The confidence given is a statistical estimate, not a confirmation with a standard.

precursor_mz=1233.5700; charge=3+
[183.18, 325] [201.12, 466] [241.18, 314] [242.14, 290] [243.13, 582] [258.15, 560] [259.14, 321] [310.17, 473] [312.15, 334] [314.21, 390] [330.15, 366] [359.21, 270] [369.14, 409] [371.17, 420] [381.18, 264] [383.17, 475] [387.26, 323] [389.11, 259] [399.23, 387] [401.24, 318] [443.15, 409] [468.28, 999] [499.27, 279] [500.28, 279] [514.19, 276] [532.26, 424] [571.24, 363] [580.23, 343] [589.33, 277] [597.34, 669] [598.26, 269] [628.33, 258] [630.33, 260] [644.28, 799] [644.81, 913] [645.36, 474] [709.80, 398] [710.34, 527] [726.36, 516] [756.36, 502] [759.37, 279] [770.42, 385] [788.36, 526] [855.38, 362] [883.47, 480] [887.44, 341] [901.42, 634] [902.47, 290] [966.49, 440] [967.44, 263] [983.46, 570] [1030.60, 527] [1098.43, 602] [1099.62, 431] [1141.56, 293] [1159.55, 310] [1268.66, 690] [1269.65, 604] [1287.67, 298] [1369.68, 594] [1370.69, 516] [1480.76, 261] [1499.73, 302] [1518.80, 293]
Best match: EAEAMKQIEEQMVLEAELQETGLDQEEEGTYK (near certain, 99%)
Modified residues: none
Molecular formula: C155H248N38O62S2
Error: +0.5 ppm
Intensity explained: 57%
Bond coverage: 20 of 31
Neutral mass: 3697.688 Da
Stretches of unproven order: E1-A2, K6-Q7, L14-E20, G22-L23, G29-T30, Y31-K32
Labelled peaks:
y4+ 468.28
b11++ 644.28
y11+ 1268.66
y5+ 597.34
b8+ 901.42
y11+ isotope 1269.65
y9+ 1098.43
y12+ 1369.68
y8+ 983.46
b9+ 1030.60
b7+ 788.36
y6+ 726.36
y12+ isotope 1370.69
b8-H2O+ 883.47
b4-H2O+ 383.17
y2+ 310.17
b2+ 201.12
y9+ isotope 1099.62
b5+ 532.26
b12++ 709.80
b7-H2O+ 770.42
b3+ 330.15
y7+ 855.38
b3-H2O+ 312.15
b4+ 401.24
b10+ 1159.55
b13-H2O+ 1499.73
b11+ 1287.67
b8+ isotope 902.47
b13++ 759.37
b5-H2O+ 514.19
y5+ isotope 598.26
y13-H2O+ 1480.76

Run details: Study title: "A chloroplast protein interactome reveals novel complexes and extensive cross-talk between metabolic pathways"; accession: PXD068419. The material is from Chlamydomonas reinhardtii. Conditions of this sample: material: cells; genotype: expressing Venus-3xFLAG-tagged chloroplast protein; treatment: anti-FLAG affinity purification; medium: TP medium, air bubbling, 150 umol photons m-2 s-1 light; extract: FLAG pull-down eluate, in-gel tryptic digest. Digested with trypsin. Acquired on Orbitrap Fusion Lumos. Fragment masses are of low resolution, good to about 0.5 m/z.